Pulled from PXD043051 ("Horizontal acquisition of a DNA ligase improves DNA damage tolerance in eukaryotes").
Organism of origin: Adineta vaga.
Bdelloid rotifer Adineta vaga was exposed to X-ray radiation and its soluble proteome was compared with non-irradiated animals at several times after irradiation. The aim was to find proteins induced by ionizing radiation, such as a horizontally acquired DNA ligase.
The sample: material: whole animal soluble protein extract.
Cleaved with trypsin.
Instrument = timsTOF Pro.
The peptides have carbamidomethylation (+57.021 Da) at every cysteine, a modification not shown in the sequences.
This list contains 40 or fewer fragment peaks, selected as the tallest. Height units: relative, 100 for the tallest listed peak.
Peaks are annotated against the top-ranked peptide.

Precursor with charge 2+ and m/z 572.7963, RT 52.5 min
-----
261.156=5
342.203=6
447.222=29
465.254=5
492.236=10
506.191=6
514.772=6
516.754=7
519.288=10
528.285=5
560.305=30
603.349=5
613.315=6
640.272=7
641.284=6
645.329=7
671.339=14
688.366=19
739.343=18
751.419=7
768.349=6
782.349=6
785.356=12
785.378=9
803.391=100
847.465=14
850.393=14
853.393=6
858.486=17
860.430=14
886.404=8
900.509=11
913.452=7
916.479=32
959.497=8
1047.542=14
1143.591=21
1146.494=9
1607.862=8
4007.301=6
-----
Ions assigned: 261.156 y3 +GGK; 447.222 y5 +GE; 560.305 y6 +L; 688.366 y7 +Q; 803.391 y8 +D; 916.479 y9 +I; 342.203 b3 +DLI; 671.339 y7-NH3; 785.378 y8-H2O
ID: DLIDQLGEGGK (0.99)
PTMs: none
Share of listed intensity explained: 46%
Backbone bonds with an ion: 6 of 10
Residues the ladder does not order: D1-L2, G7-E8, G9-K11